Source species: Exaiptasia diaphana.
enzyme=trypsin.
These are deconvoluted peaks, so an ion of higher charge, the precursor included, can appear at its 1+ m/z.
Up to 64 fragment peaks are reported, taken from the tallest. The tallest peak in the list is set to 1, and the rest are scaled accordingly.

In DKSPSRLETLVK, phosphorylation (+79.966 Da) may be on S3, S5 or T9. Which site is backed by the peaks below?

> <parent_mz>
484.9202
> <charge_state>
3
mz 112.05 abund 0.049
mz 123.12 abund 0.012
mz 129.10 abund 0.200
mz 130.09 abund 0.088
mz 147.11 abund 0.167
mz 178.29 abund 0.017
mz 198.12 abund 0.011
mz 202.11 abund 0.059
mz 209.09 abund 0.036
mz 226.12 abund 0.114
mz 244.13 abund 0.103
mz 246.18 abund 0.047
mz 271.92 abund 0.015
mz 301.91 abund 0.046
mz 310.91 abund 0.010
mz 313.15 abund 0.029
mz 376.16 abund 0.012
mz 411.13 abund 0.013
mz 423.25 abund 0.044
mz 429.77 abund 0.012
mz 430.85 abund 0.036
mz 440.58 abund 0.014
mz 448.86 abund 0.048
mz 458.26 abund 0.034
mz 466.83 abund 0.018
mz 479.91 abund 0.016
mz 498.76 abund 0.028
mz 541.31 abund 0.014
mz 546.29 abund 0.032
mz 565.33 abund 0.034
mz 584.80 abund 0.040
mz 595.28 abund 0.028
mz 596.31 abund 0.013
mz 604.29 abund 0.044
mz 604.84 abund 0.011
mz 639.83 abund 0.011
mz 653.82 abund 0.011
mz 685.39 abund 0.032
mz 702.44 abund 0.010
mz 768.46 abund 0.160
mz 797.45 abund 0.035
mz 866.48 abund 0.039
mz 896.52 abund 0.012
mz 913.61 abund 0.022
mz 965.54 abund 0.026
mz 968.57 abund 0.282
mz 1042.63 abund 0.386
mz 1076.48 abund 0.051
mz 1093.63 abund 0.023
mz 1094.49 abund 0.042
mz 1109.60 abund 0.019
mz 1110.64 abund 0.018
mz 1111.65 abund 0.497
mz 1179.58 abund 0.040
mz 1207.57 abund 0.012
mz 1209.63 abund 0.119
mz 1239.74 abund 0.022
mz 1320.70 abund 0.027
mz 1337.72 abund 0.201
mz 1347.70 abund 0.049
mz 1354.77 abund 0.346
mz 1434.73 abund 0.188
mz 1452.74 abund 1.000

Checked against b3 at 411.13 and y9 at 1042.63: S3 fits, no fit for S5. Take b3 at 411.13, y7++ at 429.77 and y9 at 1042.63: this evidence fits S3 and not T9. The modification sits at S3, so the peptide is DKS[Phospho]PSRLETLVK.

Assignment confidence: 99%
Peak identities:
y1	147.11
y2	246.18
y6	702.44
y7++	429.77
y9	1042.63
y10	1209.63
y11	1337.72
b2	244.13
b3	411.13
b6++	376.16
b9	1094.49
b10	1207.57
b10++	604.29
b11++	653.82
y1-H2O	129.10
y1-NH3	130.09
y10-H3PO4	1111.65
y10-H2O++	596.31
y11-H3PO4	1239.74
y11-NH3	1320.70
b2-H2O	226.12
b3-H3PO4	313.15
b9-H2O	1076.48
b9-H3PO4++	498.76
b10-H3PO4	1109.60
b10-H2O++	595.28
b11-H3PO4++	604.84
a10	1179.58
parent	1452.74